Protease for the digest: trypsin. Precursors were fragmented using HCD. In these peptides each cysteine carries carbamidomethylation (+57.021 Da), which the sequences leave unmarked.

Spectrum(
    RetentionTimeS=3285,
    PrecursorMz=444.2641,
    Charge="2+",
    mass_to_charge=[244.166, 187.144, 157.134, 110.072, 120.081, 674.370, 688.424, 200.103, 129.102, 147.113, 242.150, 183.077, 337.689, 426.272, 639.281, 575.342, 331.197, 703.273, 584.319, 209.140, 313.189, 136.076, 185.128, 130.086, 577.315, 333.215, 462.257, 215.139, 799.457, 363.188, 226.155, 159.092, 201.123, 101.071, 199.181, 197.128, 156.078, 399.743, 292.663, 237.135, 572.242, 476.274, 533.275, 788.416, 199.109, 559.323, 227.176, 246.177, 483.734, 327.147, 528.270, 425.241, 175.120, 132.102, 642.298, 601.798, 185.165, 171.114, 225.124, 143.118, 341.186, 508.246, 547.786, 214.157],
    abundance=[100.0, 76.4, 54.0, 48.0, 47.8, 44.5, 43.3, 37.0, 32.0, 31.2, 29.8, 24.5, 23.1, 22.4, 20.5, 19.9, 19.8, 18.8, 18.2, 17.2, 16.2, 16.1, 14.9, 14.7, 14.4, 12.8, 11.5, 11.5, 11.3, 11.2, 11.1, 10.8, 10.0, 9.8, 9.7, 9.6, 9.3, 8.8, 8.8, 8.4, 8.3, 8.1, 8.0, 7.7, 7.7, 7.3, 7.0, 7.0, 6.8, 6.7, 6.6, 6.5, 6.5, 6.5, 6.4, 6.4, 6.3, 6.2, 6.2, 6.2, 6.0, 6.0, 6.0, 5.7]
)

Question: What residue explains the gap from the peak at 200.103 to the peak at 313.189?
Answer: Gap of 113.086 observed, consistent with residue mass 113.084 for leucine or isoleucine (L/I).

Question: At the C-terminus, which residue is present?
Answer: Lysine [K].

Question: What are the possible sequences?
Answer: AQLLESVK (0.99)

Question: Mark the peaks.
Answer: y6 (688.424) | b2 (200.103) | y1-H2O (129.102) | y1 (147.113) | b2-NH3 (183.077) | b4 (426.272) | y5 (575.342) | b3 (313.189) | y1-NH3 (130.086) | y3 (333.215) | y4 (462.257) | y7-NH3 (799.457) | imm Q (101.071) | y7-H2O 2+ (399.743)

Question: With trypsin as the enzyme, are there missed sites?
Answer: Missed cleavages: none.